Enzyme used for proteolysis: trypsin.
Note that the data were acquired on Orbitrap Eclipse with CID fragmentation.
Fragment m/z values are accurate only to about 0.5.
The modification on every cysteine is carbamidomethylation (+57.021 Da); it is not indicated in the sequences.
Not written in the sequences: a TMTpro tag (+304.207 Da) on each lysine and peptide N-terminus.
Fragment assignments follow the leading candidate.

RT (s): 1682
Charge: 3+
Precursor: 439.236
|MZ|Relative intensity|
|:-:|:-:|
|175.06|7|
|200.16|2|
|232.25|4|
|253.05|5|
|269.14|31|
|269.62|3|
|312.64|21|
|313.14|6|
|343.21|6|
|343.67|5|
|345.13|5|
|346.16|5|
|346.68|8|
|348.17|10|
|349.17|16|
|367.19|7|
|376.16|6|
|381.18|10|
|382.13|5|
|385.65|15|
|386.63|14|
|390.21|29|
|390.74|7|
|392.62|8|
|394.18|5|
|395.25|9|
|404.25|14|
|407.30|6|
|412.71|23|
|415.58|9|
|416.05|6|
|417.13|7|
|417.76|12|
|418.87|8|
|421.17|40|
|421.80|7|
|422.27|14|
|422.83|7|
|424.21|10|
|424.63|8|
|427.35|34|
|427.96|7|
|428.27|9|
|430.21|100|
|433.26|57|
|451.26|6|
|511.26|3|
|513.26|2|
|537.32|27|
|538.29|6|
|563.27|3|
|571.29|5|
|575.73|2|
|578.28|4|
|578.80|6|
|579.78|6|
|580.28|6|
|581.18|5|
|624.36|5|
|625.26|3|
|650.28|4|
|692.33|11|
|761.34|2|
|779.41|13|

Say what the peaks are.
433.26: parent-H2O^3, 421.17: a(2), 269.14: y(5)^2, 390.21: b(6)^2, 537.32: y(5), 312.64: y(6)^2, 779.41: b(6), 692.33: b(5), 381.18: b(6)-H2O^2, 175.06: y(1), 343.21: y(3), 538.29: y(5) isotope, 624.36: y(6), 563.27: b(4)

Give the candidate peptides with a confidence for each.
{"SGGGESPPPAR": "99%"}

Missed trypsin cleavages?
Zero missed sites.

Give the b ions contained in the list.
b4, b5 and b6.